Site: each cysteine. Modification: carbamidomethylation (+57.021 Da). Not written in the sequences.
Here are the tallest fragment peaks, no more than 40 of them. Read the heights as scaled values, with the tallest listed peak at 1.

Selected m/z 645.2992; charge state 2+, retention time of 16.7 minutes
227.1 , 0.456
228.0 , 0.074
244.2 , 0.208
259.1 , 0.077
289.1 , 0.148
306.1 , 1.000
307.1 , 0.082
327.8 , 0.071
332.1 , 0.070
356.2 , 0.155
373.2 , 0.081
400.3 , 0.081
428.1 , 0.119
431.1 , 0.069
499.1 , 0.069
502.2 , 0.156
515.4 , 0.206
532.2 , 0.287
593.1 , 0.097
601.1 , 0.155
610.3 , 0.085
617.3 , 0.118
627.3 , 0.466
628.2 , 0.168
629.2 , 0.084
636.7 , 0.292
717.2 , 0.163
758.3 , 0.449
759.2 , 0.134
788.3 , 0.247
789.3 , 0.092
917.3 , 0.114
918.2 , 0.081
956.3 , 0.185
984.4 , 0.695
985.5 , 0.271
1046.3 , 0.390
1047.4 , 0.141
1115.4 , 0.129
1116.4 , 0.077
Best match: SREEAANPEMR (confidence 99%)
Formula: C50H84N18O20S
Monoisotopic mass: 1288.5830 Da
Error: +0.7 ppm
Neutral mass: 1288.584 Da
Fragment assignments: y2+ at 306.1; y4+ at 532.2; y6+ at 717.2; y7+ at 788.3; y8+ at 917.3; y9+ at 1046.3; b2+ at 244.2; b3+ at 373.2; b4+ at 502.2; b7+ at 758.3; b9+ at 984.4; b10+ at 1115.4; y2-NH3+ at 289.1; b2-NH3+ at 227.1; b3-NH3+ at 356.2; b6-NH3+ at 627.3; a9+ at 956.3; b6-NH3+ 13C at 628.2; b7+ 13C at 759.2; y7+ 13C at 789.3; y8+ 13C at 918.2; b9+ 13C at 985.5; y9+ 13C at 1047.4; b10+ 13C at 1116.4

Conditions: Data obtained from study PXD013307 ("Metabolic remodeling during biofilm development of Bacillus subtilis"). The sample originates from Bacillus subtilis subsp. subtilis NCIB 3610 = ATCC 6051 = DSM 10. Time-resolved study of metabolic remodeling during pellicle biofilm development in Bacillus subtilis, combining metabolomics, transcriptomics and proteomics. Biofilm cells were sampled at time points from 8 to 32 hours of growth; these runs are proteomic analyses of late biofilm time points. The sample: strain: NCIB 3610; material: pellicle biofilm cells; time: 32 h. The peptides come from proteins digested with trypsin. Precursors were fragmented using HCD. Low-resolution MS/MS; allow 0.5 m/z on fragment masses.